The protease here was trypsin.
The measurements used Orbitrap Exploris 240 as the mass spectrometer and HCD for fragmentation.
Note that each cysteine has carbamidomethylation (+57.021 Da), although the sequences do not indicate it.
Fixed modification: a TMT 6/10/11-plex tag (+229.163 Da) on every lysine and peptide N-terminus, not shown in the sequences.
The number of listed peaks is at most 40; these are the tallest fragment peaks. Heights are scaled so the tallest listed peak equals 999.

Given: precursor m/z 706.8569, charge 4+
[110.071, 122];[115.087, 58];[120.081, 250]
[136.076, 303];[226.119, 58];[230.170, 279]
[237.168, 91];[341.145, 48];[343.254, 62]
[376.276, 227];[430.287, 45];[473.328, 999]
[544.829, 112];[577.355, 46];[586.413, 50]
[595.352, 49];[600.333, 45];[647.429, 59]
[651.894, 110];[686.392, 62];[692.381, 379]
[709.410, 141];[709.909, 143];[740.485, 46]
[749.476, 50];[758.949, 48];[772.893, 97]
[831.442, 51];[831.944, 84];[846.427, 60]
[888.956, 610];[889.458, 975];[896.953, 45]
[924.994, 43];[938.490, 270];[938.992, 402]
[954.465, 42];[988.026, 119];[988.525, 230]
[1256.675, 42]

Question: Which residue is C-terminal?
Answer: Residue: arginine (R).

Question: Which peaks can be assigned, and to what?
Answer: 120.081 -> imm. F | 136.076 -> imm. Y | 230.170 -> whole tag | 343.254 -> b1 | 430.287 -> b2 | 577.355 -> b3 | 600.333 -> y7++ | 692.381 -> b4 | 772.893 -> y10++ | 846.427 -> y11++ | 896.953 -> y12++ | 954.465 -> y13++

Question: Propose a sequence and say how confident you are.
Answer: ISFDPQDTFESEFYLDEKR - 0.99

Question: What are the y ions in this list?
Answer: y7, y10, y11, y12 and y13.

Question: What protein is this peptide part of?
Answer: Serine protease inhibitor A3K (Serpina3k, P07759), residues 218 to 236; the same sequence is also encoded elsewhere (other genes: 1).